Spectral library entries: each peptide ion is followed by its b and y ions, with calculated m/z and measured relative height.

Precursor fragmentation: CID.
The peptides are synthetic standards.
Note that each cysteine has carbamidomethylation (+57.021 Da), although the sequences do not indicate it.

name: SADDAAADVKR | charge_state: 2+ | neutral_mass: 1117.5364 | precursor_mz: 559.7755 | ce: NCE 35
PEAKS
159.076 [2] b(2)
175.119 [6] y(1)
274.103 [11] b(3)
294.677 [2] y(5) 2+
303.214 [9] y(2)
330.195 [2] y(6) 2+
365.714 [14] y(7) 2+
389.130 [18] b(4)
402.282 [43] y(3)
423.227 [43] y(8) 2+
460.167 [45] b(5)
480.741 [100] y(9) 2+
516.259 [14] y(10) 2+
517.309 [46] y(4)
531.205 [20] b(6)
588.346 [87] y(5)
602.242 [5] b(7)
659.383 [91] y(6)
717.269 [16] b(8)
730.421 [56] y(7)
816.337 [11] b(9)
845.448 [22] y(8)
944.432 [2] b(10)
960.474 [26] y(9)

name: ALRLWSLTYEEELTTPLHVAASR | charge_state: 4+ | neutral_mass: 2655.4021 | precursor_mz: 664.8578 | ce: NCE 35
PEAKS
262.151 [2] y(2)
284.168 [2] y(8) 3+
317.851 [2] y(9) 3+
320.700 [5] b(5) 2+
333.188 [2] y(3)
341.230 [3] b(3)
351.533 [2] y(10) 3+
377.222 [3] y(7) 2+
389.228 [3] y(11) 3+
404.225 [6] y(4)
420.758 [5] b(7) 2+
425.748 [43] y(8) 2+
432.242 [1] y(12) 3+
454.314 [6] b(4)
471.282 [10] b(8) 2+
475.256 [5] y(13) 3+
476.272 [72] y(9) 2+
503.294 [9] y(5)
518.270 [12] y(14) 3+
526.796 [100] y(10) 2+
552.814 [17] b(9) 2+
572.625 [25] y(15) 3+
583.338 [62] y(11) 2+
606.307 [14] y(16) 3+
617.335 [29] b(10) 2+
640.393 [23] b(5)
644.002 [19] y(17) 3+
647.859 [75] y(12) 2+
673.013 [4] y(18) 3+
681.856 [13] b(11) 2+
712.381 [49] y(13) 2+
718.713 [7] b(18) 3+
727.425 [10] b(6)
735.039 [6] y(19) 3+
746.378 [50] b(12) 2+
751.735 [6] b(19) 3+
753.437 [17] y(7)
772.734 [9] y(20) 3+
775.414 [10] b(20) 3+
776.902 [44] y(14) 2+
799.093 [6] b(21) 3+
802.920 [27] b(13) 2+
824.768 [15] y(21) 3+
828.104 [6] b(22) 3+
840.509 [20] b(7)
850.489 [9] y(8)
853.443 [43] b(14) 2+
858.434 [36] y(15) 2+
862.462 [4] y(22) 3+
903.967 [10] b(15) 2+
908.957 [11] y(16) 2+
941.557 [19] b(8)
951.537 [2] y(9)
952.494 [2] b(16) 2+
965.499 [3] y(17) 2+
1052.585 [3] y(10)
1104.620 [7] b(9)
1165.669 [1] y(11)
1233.663 [3] b(10)

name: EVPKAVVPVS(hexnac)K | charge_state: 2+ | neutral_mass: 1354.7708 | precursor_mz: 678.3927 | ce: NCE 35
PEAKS
229.118 [4] b(2)
437.224 [3] y(2)
454.266 [8] b(4)
525.303 [4] b(5)
564.337 [100] y(9) 2+
613.871 [11] y(10) 2+
624.372 [6] b(6)
633.345 [37] y(4)
723.440 [17] b(7)
732.414 [10] y(5)
831.482 [7] y(6)
902.519 [13] y(7)
919.561 [5] b(9)
1030.614 [1] y(8)
1127.667 [7] y(9)

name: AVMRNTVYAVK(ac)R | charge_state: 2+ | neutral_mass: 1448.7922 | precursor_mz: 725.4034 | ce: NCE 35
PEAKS
302.153 [5] b(3)
337.176 [1] b(6) 2+
345.224 [16] y(2)
386.710 [6] b(7) 2+
389.235 [1] y(6) 2+
444.293 [20] y(3)
458.254 [26] b(4)
468.242 [12] b(8) 2+
496.780 [3] y(8) 2+
503.761 [10] b(9) 2+
515.330 [37] y(4)
553.295 [4] b(10) 2+
572.297 [16] b(5)
574.830 [8] y(9) 2+
638.348 [10] b(11) 2+
640.351 [27] y(10) 2+
673.345 [14] b(6)
678.393 [89] y(5)
689.885 [21] y(11) 2+
772.413 [27] b(7)
777.462 [32] y(6)
878.509 [51] y(7)
935.477 [35] b(8)
992.552 [100] y(8)
1006.514 [47] b(9)
1105.582 [82] b(10)
1275.688 [87] b(11)

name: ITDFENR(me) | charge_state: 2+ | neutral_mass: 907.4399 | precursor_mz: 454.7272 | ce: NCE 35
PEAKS
189.135 [14] y(1)
215.139 [30] b(2)
290.148 [2] y(4) 2+
303.178 [9] y(2)
330.166 [8] b(3)
347.661 [4] y(5) 2+
398.185 [7] y(6) 2+
432.220 [25] y(3)
477.234 [6] b(4)
579.289 [17] y(4)
606.277 [5] b(5)
694.315 [100] y(5)
720.320 [2] b(6)
795.363 [30] y(6)

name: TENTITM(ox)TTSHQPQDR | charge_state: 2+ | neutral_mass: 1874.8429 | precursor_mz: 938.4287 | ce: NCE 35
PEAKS
446.188 [9] b(4)
484.731 [3] y(8) 2+
515.257 [100] y(4)
559.272 [6] b(5)
608.772 [6] y(10) 2+
643.316 [21] y(5)
659.296 [9] y(11) 2+
766.362 [3] y(13) 2+
780.375 [24] y(6)
793.859 [3] b(14) 2+
807.355 [6] b(7)
823.384 [33] y(14) 2+
851.373 [6] b(15) 2+
867.407 [33] y(7)
887.905 [9] y(15) 2+
908.403 [18] b(8)
968.454 [15] y(8)
1069.502 [27] y(9)
1216.537 [15] y(10)
1233.542 [27] b(11)
1317.585 [42] y(11)
1361.600 [52] b(12)
1701.738 [21] b(15)

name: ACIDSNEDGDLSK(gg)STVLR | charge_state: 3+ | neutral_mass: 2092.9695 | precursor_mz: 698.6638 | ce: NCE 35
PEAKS
232.075 [11] b(2)
288.203 [3] y(2)
345.159 [5] b(3)
387.271 [2] y(3)
409.248 [1] y(6) 2+
460.186 [3] b(4)
488.319 [4] y(4)
509.306 [5] y(8) 2+
575.351 [9] y(5)
652.844 [4] y(11) 2+
661.261 [2] b(6)
717.365 [3] y(12) 2+
760.320 [1] b(13) 2+
774.387 [9] y(13) 2+
790.304 [1] b(7)
803.836 [3] b(14) 2+
817.903 [30] y(14) 2+
854.360 [1] b(15) 2+
875.416 [100] y(15) 2+
904.521 [4] y(7)
905.331 [3] b(8)
931.958 [75] y(16) 2+
960.436 [2] b(17) 2+
1011.973 [1] y(17) 2+
1017.605 [2] y(8)
1077.379 [2] b(10)
1189.654 [2] y(10)
1190.463 [2] b(11)